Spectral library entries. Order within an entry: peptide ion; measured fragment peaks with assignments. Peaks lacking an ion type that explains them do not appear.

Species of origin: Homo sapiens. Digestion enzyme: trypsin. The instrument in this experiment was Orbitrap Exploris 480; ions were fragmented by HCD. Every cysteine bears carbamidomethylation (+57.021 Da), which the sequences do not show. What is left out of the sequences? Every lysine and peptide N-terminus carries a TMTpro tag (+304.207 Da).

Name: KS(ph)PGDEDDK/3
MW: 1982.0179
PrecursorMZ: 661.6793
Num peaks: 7
305.215 82 tag ion
403.773 84 b2-98^2
451.320 100 y1
566.347 40 y2
629.021 45 precursor-98^3
810.416 33 y4
1079.513 46 y7
Chance of being right: 99%

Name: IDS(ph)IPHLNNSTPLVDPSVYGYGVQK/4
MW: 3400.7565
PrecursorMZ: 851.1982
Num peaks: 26
110.071 24 imm H
136.076 67 imm Y
167.082 25 int PS-18
185.092 19 int PS
305.214 18 tag ion
425.240 38 int PLVD
451.320 100 y1
533.325 15 b2
562.352 36 y2-17
579.378 95 y2
602.349 14 b3-98
678.446 21 y3
694.849 18 b9^2
715.431 57 b4-98
735.468 59 y4
779.877 24 b11-18^2
780.383 38 b11-17^2
844.969 15 b13-98^2
845.471 20 b13-98^2 iso1
893.959 27 b13^2
943.501 17 b14^2
952.017 18 b15-98^2
952.512 24 b15-98^2 iso1
955.555 25 y6
1001.001 25 b15^2
1001.506 40 b15^2 iso1
Chance of being right: 99%